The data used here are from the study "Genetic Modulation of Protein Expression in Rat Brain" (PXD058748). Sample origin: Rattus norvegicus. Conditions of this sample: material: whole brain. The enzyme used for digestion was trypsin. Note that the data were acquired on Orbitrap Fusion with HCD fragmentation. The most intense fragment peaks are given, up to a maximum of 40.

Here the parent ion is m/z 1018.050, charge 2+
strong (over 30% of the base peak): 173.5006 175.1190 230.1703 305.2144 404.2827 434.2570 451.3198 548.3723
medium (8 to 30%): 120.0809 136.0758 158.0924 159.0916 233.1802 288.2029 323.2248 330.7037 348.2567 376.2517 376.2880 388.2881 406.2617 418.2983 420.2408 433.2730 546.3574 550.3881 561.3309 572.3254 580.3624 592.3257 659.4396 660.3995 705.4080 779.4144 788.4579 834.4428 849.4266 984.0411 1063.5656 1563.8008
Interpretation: [TMTpro]-ESAAADAGFALFEK[TMTpro]
Est. probability: 85%
Alternative assignments: none close
Modified residues: a TMTpro tag on the N-terminus and a TMTpro tag on K14
Elemental formula: C80[13C]14H145N17[15N]4O28
Monoisotopic mass: 2034.0919 Da
Share of listed intensity explained: 29%
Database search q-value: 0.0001
Protein: RNA-binding protein 5 (Rbm5, B2GV05)
Protein positions: 575-588
Protein's organism: Rattus norvegicus
Observed mass: 2034.085 Da
Order not fixed by the main ion series: S2-A3, A4-D6, A7-F12
Peaks accounted for: 451.3198 (y1), 580.3624 (y2), 434.2570 (b1), 592.3257 (b3), 849.4266 (b6), 406.2617 (a1), 120.0809 (imm. F), 305.2144 (cleaved tag)